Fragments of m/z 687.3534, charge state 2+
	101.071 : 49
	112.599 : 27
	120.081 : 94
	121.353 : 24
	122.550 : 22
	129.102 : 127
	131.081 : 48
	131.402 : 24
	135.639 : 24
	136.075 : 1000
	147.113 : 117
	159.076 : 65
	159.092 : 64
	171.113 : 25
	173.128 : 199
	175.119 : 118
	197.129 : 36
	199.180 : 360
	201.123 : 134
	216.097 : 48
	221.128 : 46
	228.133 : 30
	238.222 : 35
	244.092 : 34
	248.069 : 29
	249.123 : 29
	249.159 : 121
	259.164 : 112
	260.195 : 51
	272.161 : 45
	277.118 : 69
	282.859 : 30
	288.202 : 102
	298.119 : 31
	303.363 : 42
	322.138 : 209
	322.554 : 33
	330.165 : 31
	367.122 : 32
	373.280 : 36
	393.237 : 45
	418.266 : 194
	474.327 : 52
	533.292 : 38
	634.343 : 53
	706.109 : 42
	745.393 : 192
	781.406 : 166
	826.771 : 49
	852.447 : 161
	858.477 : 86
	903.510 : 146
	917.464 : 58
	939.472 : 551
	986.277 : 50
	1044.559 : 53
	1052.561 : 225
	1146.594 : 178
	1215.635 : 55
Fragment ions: y1 (147.113); y2 (260.195); y4 (418.266); y5 (533.292); y6 (634.343); y7 (781.406); y8 (852.447); y9 (939.472); y10 (1052.561); y11 (1215.635); b2 (159.076); b3 (322.138); y1-H2O (129.102); a2 (131.081); internal-GL (171.113); internal-IS-CO (173.128); internal-IS (201.123); internal-FT-CO (221.128); internal-FT (249.123); internal-ISA (272.161); Imm-F (120.081); Imm-Y (136.075)
Rank 1: SAYISAFTDTGLK - high
Chemical formula: C62H96N14O21 | Calculated monoisotopic mass: 1372.6874 Da | Mass error: +3.5 ppm | Share of listed intensity explained: 59% | Cleavages seen: 10 of 12 | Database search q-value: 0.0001 | Species: Schistosoma mansoni | Observed mass: 1372.692 Da

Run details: The sample comes from Schistosoma mansoni. Sample details: material: esophageal fragment of adult worm; time: adult, 45 days after mouse infection. Proteolysis was carried out with trypsin. Recorded on Q Exactive HF.